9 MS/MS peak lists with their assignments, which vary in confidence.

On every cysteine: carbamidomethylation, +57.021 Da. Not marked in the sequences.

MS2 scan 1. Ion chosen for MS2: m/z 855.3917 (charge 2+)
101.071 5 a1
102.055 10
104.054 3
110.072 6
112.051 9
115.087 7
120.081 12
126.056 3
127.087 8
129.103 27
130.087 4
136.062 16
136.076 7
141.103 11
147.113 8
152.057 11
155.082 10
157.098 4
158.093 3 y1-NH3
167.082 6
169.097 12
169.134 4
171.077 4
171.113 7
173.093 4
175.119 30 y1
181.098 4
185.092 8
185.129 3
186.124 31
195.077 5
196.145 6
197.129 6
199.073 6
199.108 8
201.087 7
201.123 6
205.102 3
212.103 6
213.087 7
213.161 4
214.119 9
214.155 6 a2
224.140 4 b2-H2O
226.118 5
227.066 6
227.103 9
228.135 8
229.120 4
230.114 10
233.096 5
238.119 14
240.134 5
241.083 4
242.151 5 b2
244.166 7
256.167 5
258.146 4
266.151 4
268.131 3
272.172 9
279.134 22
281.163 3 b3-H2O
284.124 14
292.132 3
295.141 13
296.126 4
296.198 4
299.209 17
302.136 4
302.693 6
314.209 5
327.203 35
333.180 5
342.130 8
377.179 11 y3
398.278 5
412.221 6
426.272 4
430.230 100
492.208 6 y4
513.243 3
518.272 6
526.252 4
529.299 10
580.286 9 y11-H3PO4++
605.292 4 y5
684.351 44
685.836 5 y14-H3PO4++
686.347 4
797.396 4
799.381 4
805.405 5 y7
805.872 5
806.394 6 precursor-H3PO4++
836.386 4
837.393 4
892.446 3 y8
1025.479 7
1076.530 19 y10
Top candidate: QLGPGT[Phospho]PSSSLIDSDR
Conf.: 90%
Other candidates: none in contention
Molecular formula: C67H113N20O30P; Mass error: +1.1 ppm; Stretches of unproven order: Q1-L2, G3-T6, P7-S8, S10-L11, S14-D15

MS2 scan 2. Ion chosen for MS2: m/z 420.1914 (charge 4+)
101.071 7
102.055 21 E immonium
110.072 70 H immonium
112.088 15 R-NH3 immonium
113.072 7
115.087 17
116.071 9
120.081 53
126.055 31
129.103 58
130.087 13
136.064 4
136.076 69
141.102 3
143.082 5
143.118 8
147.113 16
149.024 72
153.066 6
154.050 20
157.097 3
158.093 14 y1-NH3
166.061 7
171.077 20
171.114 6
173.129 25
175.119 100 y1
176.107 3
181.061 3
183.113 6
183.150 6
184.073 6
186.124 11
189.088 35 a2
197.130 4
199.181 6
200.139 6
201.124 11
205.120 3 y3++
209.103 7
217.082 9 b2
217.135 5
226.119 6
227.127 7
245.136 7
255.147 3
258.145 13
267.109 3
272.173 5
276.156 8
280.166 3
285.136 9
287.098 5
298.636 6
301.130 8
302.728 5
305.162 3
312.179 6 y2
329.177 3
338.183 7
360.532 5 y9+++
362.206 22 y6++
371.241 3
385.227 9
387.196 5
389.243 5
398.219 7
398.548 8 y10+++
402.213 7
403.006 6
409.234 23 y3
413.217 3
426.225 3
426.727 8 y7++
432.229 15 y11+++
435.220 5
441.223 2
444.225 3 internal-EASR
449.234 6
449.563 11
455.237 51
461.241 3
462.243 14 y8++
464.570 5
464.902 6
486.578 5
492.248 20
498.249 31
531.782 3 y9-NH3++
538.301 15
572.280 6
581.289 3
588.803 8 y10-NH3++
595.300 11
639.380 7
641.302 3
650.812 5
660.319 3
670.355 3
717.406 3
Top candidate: SES[Phospho]TNRAEASRPHR
Conf.: 70%
Other candidates: SEST[Phospho]NRAEASRPHR (confidence 15%); S[Phospho]ESTNRAEASRPHR (confidence 15%)
Localization is not certain.

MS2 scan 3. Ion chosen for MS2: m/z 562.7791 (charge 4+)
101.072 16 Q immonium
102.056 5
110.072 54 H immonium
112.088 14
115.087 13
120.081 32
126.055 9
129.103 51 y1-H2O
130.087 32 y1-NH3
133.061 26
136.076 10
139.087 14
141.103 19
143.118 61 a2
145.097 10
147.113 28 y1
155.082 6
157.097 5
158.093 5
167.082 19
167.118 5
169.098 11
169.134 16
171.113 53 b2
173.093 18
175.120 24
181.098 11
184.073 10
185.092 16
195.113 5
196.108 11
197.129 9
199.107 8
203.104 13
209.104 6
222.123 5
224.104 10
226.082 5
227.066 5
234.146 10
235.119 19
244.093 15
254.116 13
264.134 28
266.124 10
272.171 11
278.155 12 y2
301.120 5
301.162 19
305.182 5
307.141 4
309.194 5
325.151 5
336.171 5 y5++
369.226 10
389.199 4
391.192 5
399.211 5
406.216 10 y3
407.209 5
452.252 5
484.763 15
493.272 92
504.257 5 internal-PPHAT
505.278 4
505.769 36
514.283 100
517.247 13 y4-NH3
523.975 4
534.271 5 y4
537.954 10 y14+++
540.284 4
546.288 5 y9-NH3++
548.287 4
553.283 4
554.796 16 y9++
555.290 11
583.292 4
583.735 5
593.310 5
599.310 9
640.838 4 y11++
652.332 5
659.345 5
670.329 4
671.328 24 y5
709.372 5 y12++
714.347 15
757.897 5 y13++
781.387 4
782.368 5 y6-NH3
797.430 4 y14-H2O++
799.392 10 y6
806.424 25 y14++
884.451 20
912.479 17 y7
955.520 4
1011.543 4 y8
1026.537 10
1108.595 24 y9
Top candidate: VATTS[Phospho]PPPHATPVLQHQQMK
Conf.: 80%
Other candidates: VATT[Phospho]SPPPHATPVLQHQQMK (confidence 15%); VAT[Phospho]TSPPPHATPVLQHQQMK (confidence 5%)
Localization is not certain.

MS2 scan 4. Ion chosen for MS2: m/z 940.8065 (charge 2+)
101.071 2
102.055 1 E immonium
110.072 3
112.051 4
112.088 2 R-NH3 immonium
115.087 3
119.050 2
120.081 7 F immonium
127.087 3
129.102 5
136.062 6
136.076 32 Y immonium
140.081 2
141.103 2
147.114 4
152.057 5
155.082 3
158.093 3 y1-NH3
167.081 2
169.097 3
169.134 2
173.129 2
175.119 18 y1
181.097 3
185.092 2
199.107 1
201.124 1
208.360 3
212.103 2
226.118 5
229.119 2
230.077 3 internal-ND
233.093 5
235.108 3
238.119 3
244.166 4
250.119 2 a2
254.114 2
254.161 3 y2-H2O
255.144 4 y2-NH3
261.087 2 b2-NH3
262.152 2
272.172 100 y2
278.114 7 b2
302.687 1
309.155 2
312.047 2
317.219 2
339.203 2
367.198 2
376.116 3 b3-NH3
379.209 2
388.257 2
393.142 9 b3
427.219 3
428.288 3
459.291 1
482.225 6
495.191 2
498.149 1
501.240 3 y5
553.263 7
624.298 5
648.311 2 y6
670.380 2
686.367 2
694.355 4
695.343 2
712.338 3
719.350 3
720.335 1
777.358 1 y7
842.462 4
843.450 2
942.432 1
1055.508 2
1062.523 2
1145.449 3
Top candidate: YNDFDS[Phospho]DS[Phospho]EFGGDPR
Conf.: 99%
Other candidates: none in contention
Molecular formula: C73H99N19O36P2; Mass error: +0.5 ppm; Stretches of unproven order: Y1-N2, F4-S8, G11-D13

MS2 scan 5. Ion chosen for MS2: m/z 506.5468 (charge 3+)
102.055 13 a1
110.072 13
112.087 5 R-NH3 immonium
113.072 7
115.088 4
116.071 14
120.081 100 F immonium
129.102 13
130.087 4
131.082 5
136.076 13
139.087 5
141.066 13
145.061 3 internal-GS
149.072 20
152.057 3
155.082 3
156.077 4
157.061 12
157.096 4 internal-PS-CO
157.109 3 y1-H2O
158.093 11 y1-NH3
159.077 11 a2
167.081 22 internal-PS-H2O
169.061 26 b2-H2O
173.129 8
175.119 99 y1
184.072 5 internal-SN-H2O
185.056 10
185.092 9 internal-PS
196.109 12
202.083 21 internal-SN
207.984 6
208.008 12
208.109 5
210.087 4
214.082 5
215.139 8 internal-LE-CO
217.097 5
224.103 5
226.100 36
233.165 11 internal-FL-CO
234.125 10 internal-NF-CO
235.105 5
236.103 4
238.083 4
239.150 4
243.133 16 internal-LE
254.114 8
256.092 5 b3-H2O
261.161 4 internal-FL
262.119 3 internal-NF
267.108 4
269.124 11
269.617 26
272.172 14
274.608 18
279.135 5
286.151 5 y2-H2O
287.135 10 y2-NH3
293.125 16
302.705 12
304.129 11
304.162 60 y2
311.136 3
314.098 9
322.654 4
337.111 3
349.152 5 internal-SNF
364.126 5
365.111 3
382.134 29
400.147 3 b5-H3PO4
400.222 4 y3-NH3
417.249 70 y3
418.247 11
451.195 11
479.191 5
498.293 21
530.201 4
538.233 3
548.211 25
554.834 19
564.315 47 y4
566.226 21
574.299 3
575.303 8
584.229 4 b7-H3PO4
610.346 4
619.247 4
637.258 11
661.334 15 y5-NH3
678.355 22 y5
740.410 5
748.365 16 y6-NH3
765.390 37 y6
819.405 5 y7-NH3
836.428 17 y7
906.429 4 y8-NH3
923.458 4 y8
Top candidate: EGSGS[Phospho]PSASNFLER
Conf.: 80%
Other candidates: EGS[Phospho]GSPSASNFLER (confidence 15%)
Localization is not certain.

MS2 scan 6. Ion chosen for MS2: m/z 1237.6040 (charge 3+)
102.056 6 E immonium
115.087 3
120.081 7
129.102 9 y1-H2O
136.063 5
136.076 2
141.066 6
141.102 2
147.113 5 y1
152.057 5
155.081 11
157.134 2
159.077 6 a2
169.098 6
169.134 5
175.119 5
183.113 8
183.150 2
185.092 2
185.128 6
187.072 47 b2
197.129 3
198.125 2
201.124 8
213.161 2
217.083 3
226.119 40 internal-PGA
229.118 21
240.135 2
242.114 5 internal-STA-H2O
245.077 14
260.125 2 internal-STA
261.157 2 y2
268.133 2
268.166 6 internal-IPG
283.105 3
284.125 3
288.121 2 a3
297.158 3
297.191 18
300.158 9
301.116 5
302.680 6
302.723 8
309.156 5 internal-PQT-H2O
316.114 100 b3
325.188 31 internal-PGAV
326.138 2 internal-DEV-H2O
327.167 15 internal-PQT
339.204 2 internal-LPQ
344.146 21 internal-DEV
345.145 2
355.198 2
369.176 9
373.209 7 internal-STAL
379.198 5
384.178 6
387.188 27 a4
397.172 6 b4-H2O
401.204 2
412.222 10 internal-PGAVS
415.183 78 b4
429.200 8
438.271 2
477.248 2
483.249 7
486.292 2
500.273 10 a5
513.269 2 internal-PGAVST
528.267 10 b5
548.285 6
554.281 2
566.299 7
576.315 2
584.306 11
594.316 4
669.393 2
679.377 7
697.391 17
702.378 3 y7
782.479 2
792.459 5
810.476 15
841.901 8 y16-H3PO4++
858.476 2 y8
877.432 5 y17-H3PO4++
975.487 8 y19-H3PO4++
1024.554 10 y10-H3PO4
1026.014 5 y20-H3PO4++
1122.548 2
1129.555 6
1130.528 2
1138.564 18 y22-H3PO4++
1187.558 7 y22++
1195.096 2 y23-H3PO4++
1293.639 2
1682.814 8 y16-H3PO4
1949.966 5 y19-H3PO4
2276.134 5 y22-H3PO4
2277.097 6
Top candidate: ADEVIPGAVSTALLPQTPVAPESESEPS[Phospho]RPATATNK
Conf.: 70%
Other candidates: ADEVIPGAVSTALLPQTPVAPESES[Phospho]EPSRPATATNK (confidence 10%); ADEVIPGAVSTALLPQTPVAPES[Phospho]ESEPSRPATATNK (confidence 5%)
Localization is not certain.

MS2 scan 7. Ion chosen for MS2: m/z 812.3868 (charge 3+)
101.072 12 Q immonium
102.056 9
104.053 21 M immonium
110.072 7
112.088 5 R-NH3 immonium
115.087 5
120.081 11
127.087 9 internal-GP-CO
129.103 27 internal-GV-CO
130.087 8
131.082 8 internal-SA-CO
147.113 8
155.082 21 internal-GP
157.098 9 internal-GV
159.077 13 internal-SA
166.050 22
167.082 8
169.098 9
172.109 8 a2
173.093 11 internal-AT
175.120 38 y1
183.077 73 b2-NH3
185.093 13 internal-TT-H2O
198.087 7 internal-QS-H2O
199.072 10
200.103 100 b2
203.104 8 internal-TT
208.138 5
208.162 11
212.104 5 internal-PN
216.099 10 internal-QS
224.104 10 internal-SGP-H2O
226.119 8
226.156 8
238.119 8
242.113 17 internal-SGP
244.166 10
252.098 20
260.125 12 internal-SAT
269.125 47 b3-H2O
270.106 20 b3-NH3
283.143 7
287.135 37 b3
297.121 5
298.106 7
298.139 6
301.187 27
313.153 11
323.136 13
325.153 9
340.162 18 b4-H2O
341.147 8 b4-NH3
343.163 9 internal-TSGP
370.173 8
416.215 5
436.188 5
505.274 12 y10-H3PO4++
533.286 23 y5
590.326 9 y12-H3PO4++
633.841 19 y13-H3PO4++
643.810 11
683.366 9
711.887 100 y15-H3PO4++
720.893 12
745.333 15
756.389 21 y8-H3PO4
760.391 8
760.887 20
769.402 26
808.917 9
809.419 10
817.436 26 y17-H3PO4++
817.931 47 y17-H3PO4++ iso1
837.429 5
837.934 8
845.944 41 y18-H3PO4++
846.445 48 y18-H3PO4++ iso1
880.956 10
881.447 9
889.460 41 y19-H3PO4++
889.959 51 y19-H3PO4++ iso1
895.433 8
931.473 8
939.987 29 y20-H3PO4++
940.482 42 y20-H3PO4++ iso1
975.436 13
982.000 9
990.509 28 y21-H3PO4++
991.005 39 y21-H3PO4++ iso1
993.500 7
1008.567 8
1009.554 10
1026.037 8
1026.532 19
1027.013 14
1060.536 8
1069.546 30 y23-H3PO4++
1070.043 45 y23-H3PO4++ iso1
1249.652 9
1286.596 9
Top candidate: AQSATTSGPNGVSGLPRPGS[Phospho]GMGLR
Conf.: 99%
Other candidates: none in contention
Molecular formula: C96H164N33O37PS; Mass error: -1.6 ppm; Stretches of unproven order: A1-Q2, A4-S20, G21-L24

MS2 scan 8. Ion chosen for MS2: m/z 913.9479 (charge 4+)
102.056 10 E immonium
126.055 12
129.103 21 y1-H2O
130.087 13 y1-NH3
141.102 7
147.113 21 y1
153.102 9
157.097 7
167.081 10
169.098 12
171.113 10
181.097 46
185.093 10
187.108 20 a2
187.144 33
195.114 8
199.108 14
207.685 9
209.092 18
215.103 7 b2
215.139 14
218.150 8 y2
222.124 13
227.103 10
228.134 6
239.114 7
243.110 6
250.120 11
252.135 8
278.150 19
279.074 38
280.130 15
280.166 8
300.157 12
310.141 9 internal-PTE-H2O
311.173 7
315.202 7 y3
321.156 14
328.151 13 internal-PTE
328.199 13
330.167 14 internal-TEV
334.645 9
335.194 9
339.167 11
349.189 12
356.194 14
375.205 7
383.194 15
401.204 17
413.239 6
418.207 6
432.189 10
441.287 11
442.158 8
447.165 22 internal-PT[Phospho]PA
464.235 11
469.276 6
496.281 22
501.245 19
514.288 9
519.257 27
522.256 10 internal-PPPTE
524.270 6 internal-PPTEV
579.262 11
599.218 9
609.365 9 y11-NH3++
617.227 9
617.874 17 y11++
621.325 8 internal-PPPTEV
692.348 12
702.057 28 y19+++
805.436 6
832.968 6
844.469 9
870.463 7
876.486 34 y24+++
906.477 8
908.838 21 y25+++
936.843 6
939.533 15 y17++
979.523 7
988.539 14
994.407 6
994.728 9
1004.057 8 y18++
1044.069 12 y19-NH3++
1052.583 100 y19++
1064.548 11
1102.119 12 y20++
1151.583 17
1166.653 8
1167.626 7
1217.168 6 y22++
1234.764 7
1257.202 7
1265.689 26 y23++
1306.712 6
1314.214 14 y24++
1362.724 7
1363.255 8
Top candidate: DVPT[Phospho]PAST[Phospho]PPPTEVPETLVQSDNRPRPLVSPAK
Conf.: 55%
Other candidates: DVPT[Phospho]PAS[Phospho]TPPPTEVPETLVQSDNRPRPLVSPAK (confidence 20%); DVPTPAS[Phospho]T[Phospho]PPPTEVPETLVQSDNRPRPLVSPAK (confidence 15%)
Localization is not certain.

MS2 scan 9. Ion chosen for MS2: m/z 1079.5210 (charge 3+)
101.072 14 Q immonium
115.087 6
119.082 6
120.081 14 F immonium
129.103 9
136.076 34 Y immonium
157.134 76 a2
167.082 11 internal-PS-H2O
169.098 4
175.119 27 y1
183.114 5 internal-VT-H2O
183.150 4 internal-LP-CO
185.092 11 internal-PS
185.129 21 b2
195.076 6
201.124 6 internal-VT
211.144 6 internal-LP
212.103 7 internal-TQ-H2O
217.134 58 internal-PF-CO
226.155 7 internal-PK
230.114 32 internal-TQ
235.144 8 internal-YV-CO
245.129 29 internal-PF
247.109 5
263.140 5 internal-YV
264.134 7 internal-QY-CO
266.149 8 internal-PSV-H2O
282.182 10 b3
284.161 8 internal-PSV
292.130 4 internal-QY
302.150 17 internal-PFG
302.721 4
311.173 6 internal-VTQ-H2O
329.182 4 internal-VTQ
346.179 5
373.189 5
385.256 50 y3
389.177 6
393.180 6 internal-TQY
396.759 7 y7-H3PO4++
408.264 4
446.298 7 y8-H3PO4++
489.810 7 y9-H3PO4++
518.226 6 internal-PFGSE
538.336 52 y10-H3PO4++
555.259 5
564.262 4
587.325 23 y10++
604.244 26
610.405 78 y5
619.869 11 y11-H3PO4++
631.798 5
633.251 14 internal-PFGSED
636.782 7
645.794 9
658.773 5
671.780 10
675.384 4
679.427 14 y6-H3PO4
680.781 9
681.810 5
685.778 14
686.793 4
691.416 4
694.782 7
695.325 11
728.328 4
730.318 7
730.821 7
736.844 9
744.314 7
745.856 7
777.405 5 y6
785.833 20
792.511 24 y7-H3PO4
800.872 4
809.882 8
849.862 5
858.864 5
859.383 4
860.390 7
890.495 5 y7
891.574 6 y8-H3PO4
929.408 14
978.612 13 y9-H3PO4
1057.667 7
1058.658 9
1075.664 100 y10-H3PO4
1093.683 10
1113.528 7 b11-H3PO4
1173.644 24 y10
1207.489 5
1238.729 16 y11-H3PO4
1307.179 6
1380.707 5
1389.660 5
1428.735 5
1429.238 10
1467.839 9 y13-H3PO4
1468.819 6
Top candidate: ALPFGSEDARS[Phospho]PTYVTQYPSVLS[Phospho]PKPLR
Conf.: 50%
Other candidates: ALPFGS[Phospho]EDARSPTYVTQYPSVLS[Phospho]PKPLR (confidence 30%); ALPFGSEDARSPT[Phospho]YVTQYPSVLS[Phospho]PKPLR (confidence 5%)
Localization is not certain.

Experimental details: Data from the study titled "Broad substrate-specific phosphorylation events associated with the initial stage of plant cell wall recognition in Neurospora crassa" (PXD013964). The origin of the sample is Neurospora crassa. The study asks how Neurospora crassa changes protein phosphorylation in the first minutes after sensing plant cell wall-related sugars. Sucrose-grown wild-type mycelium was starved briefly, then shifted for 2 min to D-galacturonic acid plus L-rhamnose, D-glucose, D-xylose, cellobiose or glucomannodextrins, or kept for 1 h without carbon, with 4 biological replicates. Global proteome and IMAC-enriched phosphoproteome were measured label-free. Proteins were cut into peptides with trypsin. MS used: Q Exactive.